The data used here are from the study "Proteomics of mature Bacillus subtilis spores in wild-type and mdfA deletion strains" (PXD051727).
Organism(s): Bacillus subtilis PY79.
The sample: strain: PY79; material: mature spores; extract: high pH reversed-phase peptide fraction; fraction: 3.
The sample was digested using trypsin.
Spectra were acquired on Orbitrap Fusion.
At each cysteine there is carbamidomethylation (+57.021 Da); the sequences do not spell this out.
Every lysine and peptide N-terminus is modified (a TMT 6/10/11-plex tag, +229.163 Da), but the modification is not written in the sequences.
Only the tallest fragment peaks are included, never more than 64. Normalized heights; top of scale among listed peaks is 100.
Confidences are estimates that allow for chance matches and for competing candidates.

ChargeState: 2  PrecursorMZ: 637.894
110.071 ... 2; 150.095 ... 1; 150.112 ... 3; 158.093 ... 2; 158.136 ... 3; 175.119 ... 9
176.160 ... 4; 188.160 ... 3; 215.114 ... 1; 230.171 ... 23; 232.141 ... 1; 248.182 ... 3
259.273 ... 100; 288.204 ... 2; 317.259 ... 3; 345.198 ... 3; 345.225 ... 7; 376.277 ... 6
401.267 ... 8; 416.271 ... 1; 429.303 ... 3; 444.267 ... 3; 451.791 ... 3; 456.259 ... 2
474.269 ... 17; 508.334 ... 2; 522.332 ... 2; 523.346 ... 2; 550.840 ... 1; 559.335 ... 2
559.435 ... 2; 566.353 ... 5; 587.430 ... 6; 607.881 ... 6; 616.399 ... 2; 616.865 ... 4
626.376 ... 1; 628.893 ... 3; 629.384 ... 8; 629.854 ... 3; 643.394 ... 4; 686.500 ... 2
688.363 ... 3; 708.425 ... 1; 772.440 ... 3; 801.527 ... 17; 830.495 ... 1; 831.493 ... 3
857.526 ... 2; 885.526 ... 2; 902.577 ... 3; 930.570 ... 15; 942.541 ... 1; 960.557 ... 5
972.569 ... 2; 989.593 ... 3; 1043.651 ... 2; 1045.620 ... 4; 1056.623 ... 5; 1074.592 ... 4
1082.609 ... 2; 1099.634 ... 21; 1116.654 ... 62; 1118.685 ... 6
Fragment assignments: 175.119 = y1 +R, 232.141 = y2 +G, 345.225 = y3 +L, 474.269 = y4 +E, 688.363 = y6 +VD, 587.430 = b1 +K, 686.500 = b2 +V, 801.527 = b3 +D, 930.570 = b4 +E, 1043.651 = b5 +L, 522.332 = b5(2+), 550.840 = b6(2+) +G, 158.093 = y1-NH3, 215.114 = y2-NH3, 456.259 = y4-H2O, 559.435 = a1, 902.577 = a4, 628.893 = parent-H2O(2+), 629.384 = parent-NH3(2+), 230.171 = whole tag
Likeliest peptide: KVDELGR (99%)
Modified residues: only the fixed ones
Molecular formula: C50[13C]8H101N13[15N]2O16
Calculated mass: 1273.7760 Da
Intensity explained: 29%
Bonds covered: 6 of 6
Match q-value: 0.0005